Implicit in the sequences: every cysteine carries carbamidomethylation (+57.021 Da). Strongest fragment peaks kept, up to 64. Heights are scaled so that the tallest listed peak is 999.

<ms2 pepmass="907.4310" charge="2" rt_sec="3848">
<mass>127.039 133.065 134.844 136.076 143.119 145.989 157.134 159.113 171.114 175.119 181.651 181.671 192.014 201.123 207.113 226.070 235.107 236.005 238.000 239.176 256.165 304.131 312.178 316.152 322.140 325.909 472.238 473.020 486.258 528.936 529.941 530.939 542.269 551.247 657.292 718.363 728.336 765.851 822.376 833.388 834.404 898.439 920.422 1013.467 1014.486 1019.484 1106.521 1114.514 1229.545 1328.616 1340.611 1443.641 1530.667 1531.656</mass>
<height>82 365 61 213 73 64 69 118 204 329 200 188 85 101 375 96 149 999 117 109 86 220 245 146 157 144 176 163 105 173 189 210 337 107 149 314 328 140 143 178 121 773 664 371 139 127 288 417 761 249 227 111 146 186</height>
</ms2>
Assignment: VAISDVDTDGLADTEHR
Certainty: 0.99
Mods: none
Chemical formula: C74H120N22O31
Share of listed intensity explained: 40%
From protein: Putative oxidoreductase SadH (Rv1245c, O50460)
Organism: Mycobacterium tuberculosis
Observed mass: 1812.847 Da
Order not shown by the fragments: V1-A2, G10-L11, T14-E15
Peak labels: 898.44 = y8 | 1229.55 = y11 | 1114.51 = y10 | 1013.47 = y9 | 542.27 = y4 | 175.12 = y1 | 728.34 = y6 | 1328.62 = y12 | 312.18 = y2 | 171.11 = b2 | 657.29 = y5 | 316.15 = int ISD | 1530.67 = y14 | 822.38 = y15²⁺ | 1443.64 = y13 | 486.26 = b5 | 143.12 = a2

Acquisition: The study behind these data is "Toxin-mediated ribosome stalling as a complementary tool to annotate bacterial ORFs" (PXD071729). The sample originates from Mycobacterium tuberculosis H37Rv. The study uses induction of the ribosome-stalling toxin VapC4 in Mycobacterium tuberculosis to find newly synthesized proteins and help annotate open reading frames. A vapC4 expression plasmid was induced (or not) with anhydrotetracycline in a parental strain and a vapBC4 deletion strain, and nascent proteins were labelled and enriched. Proteins were subjected to digestion with trypsin. The measurements were made on Orbitrap Eclipse.